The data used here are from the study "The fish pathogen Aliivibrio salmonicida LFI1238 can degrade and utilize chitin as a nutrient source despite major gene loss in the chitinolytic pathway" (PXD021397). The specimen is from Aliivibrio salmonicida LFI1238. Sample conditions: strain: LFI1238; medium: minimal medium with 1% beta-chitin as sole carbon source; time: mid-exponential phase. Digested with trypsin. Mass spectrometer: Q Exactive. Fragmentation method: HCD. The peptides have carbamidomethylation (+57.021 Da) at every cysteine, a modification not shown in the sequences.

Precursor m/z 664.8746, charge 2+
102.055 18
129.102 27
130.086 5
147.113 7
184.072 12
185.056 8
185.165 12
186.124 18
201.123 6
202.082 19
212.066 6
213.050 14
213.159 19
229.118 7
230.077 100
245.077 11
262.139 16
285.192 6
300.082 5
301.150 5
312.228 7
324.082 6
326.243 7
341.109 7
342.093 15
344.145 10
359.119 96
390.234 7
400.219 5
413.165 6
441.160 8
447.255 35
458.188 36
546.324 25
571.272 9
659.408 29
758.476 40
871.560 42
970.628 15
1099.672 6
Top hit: NDEVIVLVGKDK
Confidence in the match: 99%
Formula: C58H101N15O20
Theoretical neutral mass: 1327.7347 Da
Precursor mass error: -0.1 ppm
Bonds covered: 10 of 11
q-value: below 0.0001
Taxon: Aliivibrio salmonicida
Stretches of unproven order: N1-D2
Ion assignments: 102.06 (immonium E), 129.10 (y1-H2O), 130.09 (y1-NH3), 147.11 (y1), 185.17 (int. VI-CO), 186.12 (int. GK), 201.12 (int. EV-CO), 202.08 (a2), 212.07 (b2-H2O), 213.05 (b2-NH3), 213.16 (int. VI), 229.12 (int. EV), 230.08 (b2), 245.08 (int. DE), 262.14 (y2), 285.19 (int. VGK), 301.15 (int. GKD), 312.23 (int. VIV), 326.24 (int. IVL), 341.11 (b3-H2O), 342.09 (b3-NH3), 344.15 (int. DEV), 359.12 (b3), 390.23 (y3), 400.22 (int. VGKD), 441.16 (b4-NH3), 447.26 (y4), 458.19 (b4), 546.32 (y5), 571.27 (b5), 659.41 (y6), 758.48 (y7), 871.56 (y8), 970.63 (y9), 1099.67 (y10)